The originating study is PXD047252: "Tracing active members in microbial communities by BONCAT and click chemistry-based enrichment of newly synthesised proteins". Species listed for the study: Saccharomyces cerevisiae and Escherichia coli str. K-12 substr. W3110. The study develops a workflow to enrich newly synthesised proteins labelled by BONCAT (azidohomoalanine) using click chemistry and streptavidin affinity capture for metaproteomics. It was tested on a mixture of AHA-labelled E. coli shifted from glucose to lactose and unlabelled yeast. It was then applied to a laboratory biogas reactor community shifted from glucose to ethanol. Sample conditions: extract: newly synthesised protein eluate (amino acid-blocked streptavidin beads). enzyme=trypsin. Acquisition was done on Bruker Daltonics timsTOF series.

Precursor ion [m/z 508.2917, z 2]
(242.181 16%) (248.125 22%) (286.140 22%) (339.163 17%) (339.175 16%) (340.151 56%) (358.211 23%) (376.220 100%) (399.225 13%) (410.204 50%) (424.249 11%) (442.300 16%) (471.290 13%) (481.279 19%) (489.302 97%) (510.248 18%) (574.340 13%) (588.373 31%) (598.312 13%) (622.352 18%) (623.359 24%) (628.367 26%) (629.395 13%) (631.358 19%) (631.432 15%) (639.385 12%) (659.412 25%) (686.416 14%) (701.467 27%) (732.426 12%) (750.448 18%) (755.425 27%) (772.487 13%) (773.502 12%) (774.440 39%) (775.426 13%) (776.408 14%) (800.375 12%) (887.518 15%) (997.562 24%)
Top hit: QIDAVLKTQ
How sure: confident, 99%
Calculated monoisotopic mass: 1014.5710 Da
Precursor error: -2.1 ppm
Bond coverage: 7 of 8
Protein: Triosephosphate isomerase (tpiA, P0A860)
Position in protein: 146-154
Taxon: Escherichia coli
Neutral mass: 1014.569 Da
Order taken from the database: T8-Q9
Labelled peaks: y2 = 248.125, int DAV = 286.140, b3-18 = 339.163, b3-17 = 340.151, y3-18 = 358.211, y3 = 376.220, int IDAV = 399.225, b4-18 = 410.204, int VLKT = 442.300, y4-18 = 471.290, y4 = 489.302, b5-17 = 510.248, y5 = 588.373, b6-18 = 622.352, y6 = 659.412, b7-18 = 750.448, y7 = 774.440, y8 = 887.518